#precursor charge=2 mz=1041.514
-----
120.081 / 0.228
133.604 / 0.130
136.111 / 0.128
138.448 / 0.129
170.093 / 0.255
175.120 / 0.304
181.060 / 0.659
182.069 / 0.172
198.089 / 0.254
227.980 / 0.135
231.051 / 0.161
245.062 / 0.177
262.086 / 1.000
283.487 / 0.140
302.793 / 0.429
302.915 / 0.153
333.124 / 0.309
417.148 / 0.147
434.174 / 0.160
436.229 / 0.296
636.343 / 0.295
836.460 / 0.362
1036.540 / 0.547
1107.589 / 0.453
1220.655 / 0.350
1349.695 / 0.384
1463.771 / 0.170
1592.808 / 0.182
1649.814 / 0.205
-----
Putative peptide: NM(ox)ATGEIELAAESLSIFNR
Certainty: 99%
Modifications: oxidation on M2
Cleavages seen: 11 of 18
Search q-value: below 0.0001
Protein: Aspartate--tRNA ligase (aspS, B4ETP3)
Fragment ions: 120.081 immonium F; 175.120 y1; 198.089 b2-CH4SO; 245.062 b2-NH3; 262.086 b2; 333.124 b3; 417.148 b4-NH3; 434.174 b4; 436.229 y3; 636.343 y5; 836.460 y7; 1036.540 y9; 1107.589 y10; 1220.655 y11; 1349.695 y12

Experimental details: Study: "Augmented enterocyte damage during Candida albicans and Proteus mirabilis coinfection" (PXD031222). Species in the dataset: Candida albicans and Proteus mirabilis HI4320. Recorded for this sample: strain: HI4320; medium: KBM cell culture medium; treatment: none (unconditioned medium); time: 5 h. The protein sample was treated with trypsin for digestion. Source instrument: Q Exactive HF.